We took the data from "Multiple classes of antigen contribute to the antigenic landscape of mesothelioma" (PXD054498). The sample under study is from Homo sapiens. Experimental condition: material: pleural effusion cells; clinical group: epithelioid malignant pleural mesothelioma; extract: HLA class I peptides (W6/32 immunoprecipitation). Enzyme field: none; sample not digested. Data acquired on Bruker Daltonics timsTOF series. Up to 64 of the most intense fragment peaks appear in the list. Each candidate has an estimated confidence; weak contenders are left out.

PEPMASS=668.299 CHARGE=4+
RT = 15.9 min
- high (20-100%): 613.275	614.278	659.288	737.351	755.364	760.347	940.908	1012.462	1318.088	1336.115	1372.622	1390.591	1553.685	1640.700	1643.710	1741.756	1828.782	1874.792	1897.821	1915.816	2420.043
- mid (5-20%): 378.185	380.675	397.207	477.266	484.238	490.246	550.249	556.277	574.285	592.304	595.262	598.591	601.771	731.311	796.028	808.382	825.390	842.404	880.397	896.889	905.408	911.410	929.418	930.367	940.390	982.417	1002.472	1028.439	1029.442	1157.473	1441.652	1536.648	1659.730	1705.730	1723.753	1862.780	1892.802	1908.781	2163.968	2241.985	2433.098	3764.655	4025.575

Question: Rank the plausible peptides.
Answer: YSKQFTSSTSYNRGDSTFESKSY [0.99]

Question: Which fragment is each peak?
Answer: 397.207 y3, 484.238 y4, 613.275 y5, 760.347 y6, 380.675 y6^2, 1390.591 y12, 1553.685 y13, 1640.700 y14, 1741.756 y15, 1828.782 y16, 1915.816 y17, 2163.968 y19, 2420.043 y21, 755.364 b6, 378.185 b6^2, 842.404 b7, 929.418 b8, 905.408 b16^2, 1029.442 b18^2, 595.262 y5-H2O, 1372.622 y12-H2O, 1536.648 y13-NH3, 1723.753 y15-H2O, 1897.821 y17-H2O, 737.351 b6-H2O, 825.390 b7-NH3, 911.410 b8-H2O, 1012.462 b9-H2O, 550.249 b10-H2O^2, 1705.730 b15-NH3, 896.889 b16-NH3^2, 1892.802 b17-H2O